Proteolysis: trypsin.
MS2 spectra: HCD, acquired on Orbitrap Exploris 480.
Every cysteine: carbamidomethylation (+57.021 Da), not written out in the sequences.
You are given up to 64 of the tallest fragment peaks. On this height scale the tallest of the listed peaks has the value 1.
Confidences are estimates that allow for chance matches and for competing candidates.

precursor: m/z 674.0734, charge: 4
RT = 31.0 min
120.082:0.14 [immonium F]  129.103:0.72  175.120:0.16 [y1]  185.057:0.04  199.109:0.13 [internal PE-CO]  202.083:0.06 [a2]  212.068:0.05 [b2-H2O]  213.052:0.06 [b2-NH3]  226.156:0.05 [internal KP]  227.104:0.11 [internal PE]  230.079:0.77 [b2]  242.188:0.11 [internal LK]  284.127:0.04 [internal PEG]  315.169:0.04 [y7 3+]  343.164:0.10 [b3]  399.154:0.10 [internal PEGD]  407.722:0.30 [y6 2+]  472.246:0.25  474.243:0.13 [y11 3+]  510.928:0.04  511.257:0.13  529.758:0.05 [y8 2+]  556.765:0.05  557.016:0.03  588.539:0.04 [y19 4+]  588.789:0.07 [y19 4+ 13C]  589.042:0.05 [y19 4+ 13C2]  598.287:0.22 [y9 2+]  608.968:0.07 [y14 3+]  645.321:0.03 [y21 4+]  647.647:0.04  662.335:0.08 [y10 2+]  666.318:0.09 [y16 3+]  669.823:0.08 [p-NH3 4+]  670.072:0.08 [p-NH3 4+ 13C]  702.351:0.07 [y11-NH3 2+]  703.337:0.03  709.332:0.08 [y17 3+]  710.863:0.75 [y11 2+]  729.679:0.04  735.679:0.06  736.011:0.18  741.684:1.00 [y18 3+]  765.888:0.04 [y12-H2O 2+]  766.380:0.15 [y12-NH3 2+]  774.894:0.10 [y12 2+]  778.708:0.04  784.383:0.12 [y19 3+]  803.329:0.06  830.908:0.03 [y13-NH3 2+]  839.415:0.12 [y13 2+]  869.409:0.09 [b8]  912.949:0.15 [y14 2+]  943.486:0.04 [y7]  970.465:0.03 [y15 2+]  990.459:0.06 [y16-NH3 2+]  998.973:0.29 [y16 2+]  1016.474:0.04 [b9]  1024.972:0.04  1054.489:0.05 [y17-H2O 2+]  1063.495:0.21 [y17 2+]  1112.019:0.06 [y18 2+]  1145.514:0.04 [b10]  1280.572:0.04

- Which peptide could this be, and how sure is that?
  DNLKPEGDFEQPKHDEWRPAER (very high, 99%)